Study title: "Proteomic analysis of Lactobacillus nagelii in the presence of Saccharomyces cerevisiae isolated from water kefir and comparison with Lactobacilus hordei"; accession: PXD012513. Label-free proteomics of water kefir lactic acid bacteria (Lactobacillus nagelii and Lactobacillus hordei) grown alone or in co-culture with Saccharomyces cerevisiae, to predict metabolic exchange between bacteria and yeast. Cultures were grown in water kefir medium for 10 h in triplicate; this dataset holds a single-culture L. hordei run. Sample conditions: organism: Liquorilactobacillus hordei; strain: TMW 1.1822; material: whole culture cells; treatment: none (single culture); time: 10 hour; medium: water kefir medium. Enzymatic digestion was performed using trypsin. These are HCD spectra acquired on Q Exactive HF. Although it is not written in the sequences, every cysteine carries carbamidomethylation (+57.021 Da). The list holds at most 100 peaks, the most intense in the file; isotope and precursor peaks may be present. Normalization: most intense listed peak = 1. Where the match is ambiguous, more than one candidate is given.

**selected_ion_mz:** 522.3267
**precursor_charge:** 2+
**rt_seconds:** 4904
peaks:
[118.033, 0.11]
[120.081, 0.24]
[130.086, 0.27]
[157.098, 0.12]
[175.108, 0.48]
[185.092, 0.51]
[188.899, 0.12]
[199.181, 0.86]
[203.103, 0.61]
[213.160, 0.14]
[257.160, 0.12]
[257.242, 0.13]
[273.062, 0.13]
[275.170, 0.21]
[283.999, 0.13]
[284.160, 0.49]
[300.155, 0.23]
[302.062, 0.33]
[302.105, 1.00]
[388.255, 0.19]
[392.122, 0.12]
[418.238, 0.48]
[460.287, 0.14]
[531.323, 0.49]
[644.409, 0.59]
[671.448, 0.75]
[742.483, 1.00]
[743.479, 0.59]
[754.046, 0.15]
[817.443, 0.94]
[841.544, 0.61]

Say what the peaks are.
742.483 [y7], 671.448 [y6], 841.544 [y8], 203.103 [b2], 185.092 [b2-H2O], 284.160 [b3-H2O], 175.108 [a2], 130.086 [y1-NH3], 275.170 [y2], 388.255 [y3], 257.160 [y2-H2O]

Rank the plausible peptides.
TTVAGLLLQK
Confidence: very strong, 99%
Probable second peptide in the scan: ADIVLLGVSR (2+), giving 300.155 [b3], 418.238 [y4], 531.323 [y5], 644.409 [y6], 743.479 [y7]